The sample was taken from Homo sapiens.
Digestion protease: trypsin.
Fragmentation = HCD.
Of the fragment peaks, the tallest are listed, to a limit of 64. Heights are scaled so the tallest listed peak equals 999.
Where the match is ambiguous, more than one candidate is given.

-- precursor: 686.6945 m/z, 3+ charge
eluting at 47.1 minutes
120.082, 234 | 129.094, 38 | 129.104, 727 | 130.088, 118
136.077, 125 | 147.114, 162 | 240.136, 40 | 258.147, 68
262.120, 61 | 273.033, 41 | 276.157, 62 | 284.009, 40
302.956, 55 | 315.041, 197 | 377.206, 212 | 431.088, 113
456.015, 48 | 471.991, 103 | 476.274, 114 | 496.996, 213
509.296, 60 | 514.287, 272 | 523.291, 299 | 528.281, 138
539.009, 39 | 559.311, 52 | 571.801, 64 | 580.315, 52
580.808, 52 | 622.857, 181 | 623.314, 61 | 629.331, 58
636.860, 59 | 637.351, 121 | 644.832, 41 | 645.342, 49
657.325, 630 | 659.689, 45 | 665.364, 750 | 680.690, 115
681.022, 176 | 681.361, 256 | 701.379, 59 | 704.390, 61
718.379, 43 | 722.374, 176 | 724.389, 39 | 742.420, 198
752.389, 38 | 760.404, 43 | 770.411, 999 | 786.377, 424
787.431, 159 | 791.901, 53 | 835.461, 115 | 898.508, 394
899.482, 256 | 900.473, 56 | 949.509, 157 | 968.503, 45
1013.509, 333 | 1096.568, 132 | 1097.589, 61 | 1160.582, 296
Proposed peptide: RLEEEIKFNLYM[Oxidation]VTEK - 0.99
PTMs: oxidation on M12
Share of listed intensity explained: 78%
Cleavages seen: 12 of 15
From protein: Intraflagellar transport protein 81 homolog (IFT81, Q8WYA0)
Observed mass: 2057.062 Da
Order not fixed by the main ion series: R1-E4
Peak labels: 120.082 -> F immonium, 129.104 -> y(1)-H2O, 130.088 -> y(1)-NH3, 136.077 -> Y immonium, 147.114 -> y(1), 258.147 -> y(2)-H2O, 262.120 -> internal FN, 276.157 -> y(2), 377.206 -> y(3), 476.274 -> y(4), 514.287 -> b(8)-H2O++, 523.291 -> b(8)++, 528.281 -> b(4), 559.311 -> y(5)-CH4SO, 571.801 -> b(9)-NH3++, 580.315 -> b(9)++, 623.314 -> y(5), 629.331 -> a(5), 636.860 -> b(10)++, 644.832 -> y(10)++, 657.325 -> b(5), 665.364 -> parent-CH4SO+++, 680.690 -> parent-H2O+++, 681.022 -> parent-NH3+++, 681.361 -> parent-NH3+++ 13C, 701.379 -> y(11)++, 718.379 -> b(11)++, 722.374 -> y(6)-CH4SO, 742.420 -> a(6), 752.389 -> b(6)-H2O, 770.411 -> b(6), 786.377 -> y(6), 791.901 -> b(12)++, 835.461 -> y(7)-CH4SO, 898.508 -> b(7), 949.509 -> y(8)-CH4SO, 1013.509 -> y(8), 1160.582 -> y(9)